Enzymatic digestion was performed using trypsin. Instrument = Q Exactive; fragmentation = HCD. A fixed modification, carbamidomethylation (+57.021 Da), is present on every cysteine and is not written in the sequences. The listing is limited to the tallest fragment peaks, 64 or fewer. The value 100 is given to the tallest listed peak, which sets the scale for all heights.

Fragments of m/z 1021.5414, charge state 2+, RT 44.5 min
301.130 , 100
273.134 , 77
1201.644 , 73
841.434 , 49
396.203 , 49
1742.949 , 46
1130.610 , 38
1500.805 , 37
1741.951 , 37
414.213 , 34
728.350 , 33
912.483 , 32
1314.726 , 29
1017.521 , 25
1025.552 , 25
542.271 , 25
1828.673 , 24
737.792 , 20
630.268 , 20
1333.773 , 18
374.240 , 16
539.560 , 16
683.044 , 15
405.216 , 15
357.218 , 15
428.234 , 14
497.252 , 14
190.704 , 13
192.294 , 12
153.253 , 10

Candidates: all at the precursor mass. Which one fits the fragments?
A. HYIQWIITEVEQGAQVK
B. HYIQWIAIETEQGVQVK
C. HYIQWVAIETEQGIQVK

B (HYIQWIAIETEQGVQVK).

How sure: 99%
Explained peaks: y3 at 374.24; y9 at 1017.52; y10 at 1130.61; y11 at 1201.64; y12 at 1314.73; y13 at 1500.81; y15 at 1741.95; b2 at 301.13; b3 at 414.21; b4 at 542.27; b5 at 728.35; b6 at 841.43; b8 at 1025.55; b3-H2O at 396.20; a2 at 273.13; int(YIQ) at 405.22; y15+i at 1742.95